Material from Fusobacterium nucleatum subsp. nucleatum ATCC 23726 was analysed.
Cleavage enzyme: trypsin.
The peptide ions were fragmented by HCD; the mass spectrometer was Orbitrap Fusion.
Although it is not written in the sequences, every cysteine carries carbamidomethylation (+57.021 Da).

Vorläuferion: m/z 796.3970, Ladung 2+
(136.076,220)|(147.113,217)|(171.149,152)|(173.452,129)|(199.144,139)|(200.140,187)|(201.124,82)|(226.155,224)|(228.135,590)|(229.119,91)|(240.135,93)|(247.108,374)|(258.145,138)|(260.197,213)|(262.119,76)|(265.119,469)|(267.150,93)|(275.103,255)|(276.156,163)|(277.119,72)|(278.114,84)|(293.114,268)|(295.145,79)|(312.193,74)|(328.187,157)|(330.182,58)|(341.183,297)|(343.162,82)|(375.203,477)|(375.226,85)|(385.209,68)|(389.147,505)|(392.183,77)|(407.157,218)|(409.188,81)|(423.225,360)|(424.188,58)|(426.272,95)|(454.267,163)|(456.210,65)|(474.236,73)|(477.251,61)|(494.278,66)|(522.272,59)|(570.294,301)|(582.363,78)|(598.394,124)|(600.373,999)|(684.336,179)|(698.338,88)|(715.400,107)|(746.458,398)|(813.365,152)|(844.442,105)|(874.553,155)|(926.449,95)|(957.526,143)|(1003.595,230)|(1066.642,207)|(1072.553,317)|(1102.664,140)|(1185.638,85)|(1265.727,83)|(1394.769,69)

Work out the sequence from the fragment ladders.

Neutral mass 1590.779 Da (precursor m/z 796.3970, 2+).

Stepping through the y ions from the C-terminus, beginning from water plus a proton (19.018):
y1 147.113: +128.095 = K
y2 260.197: +113.084 = L/I
y3 375.226: +115.029 = D
y5 600.373: +225.147 = perhaps K + P (order unknown)
y6 715.400: +115.027 = D
y7 844.442: +129.042 = E
y8 957.526: +113.084 = L/I
y9 1072.553: +115.027 = D
y10 1185.638: +113.085 = L/I
From the last y ion to the intact peptide (MH+): 406.15 = a stretch that the mass alone does not identify

We read the b series from the N-terminus, starting from a proton (1.007):
b2 293.114: +292.107 = perhaps E + Y (order unknown)
b3 407.157: +114.043 = N

Sequence with mass gaps: [292.107 Da]NLDLED[225.147 Da]DLK. Any L could be I.

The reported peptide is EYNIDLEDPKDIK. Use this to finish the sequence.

The gap of 292.107 is EY, calculated 292.106.
The gap of 225.147 is PK, calculated 225.148.
The peptide's calculated mass is 1590.778 Da.

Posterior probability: 0.99
Peaks accounted for: 147.113 is y1; 260.197 is y2; 375.226 is y3; 600.373 is y5; 715.400 is y6; 844.442 is y7; 957.526 is y8; 1072.553 is y9; 1185.638 is y10; 293.114 is b2; 407.157 is b3; 582.363 is y5-18; 275.103 is b2-18; 389.147 is b3-18; 265.119 is a2; 341.183 is internal-DPK; 343.162 is internal-NID; 454.267 is internal-PKDI; 456.210 is internal-DPKD; 136.076 is Imm-Y
Probable co-eluting peptide: VVEYVEKPVIVYR (2+), giving 199.144 is b2; 328.187 is b3; 746.458 is y6; 874.553 is y7; 1003.595 is y8; 1102.664 is y9; 1265.727 is y10; 1394.769 is y11